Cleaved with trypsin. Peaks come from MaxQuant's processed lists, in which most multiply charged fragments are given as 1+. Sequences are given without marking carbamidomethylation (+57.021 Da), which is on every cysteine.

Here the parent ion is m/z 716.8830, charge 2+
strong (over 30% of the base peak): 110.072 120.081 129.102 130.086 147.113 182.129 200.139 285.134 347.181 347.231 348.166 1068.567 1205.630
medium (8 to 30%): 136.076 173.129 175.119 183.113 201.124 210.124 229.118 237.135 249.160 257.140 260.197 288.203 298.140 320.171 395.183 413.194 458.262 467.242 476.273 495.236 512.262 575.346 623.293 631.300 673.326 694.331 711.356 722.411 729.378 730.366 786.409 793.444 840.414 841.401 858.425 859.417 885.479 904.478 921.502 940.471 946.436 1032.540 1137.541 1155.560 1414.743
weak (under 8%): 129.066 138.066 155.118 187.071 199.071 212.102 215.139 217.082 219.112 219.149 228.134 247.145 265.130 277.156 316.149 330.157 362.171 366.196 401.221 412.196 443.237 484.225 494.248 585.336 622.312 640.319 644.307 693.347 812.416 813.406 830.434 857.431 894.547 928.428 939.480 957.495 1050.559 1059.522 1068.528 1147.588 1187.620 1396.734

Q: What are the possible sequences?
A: QVHFQAFVESLK
Estimated probability: 99%
Next best: n/a

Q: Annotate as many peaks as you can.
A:
- 110.072: immonium H
- 120.081: immonium F
- 129.102: y1-H2O+
- 130.086: y1-NH3+
- 147.113: y1+
- 173.129: internal SL-CO
- 183.113: internal SL-H2O
- 199.071: internal ES-H2O
- 200.139: a2+
- 201.124: internal SL
- 210.124: b2-H2O+
- 217.082: internal ES
- 219.112: internal AF
- 219.149: internal FV-CO
- 228.134: b2+
- 229.118: internal VE
- 237.135: internal VH
- 247.145: internal FV
- 257.140: internal HF-CO
- 260.197: y2+
- 285.134: internal HF
- 298.140: internal VES-H2O
- 316.149: internal VES
- 347.181: b3-H2O+
- 347.231: y3+
- 348.166: b3-NH3+
- 413.194: internal HFQ
- 458.262: y4-H2O+
- 476.273: y4+
- 494.248: b4-H2O+
- 495.236: b4-NH3+
- 512.262: b4+
- 575.346: y5+
- 622.312: b5-H2O+
- 623.293: b5-NH3+
- 640.319: b5+
- 693.347: b6-H2O+
- 694.331: b6-NH3+
- 711.356: b6+
- 722.411: y6+
- 793.444: y7+
- 830.434: a7+
- 840.414: b7-H2O+
- 841.401: b7-NH3+
- 858.425: b7+
- 904.478: y8-NH3+
- 921.502: y8+
- 939.480: b8-H2O+
- 940.471: b8-NH3+
- 957.495: b8+
- 1050.559: y9-H2O+
- 1068.528: b9-H2O+
- 1068.567: y9+
- 1155.560: b10-H2O+
- 1187.620: y10-H2O+
- 1205.630: y10+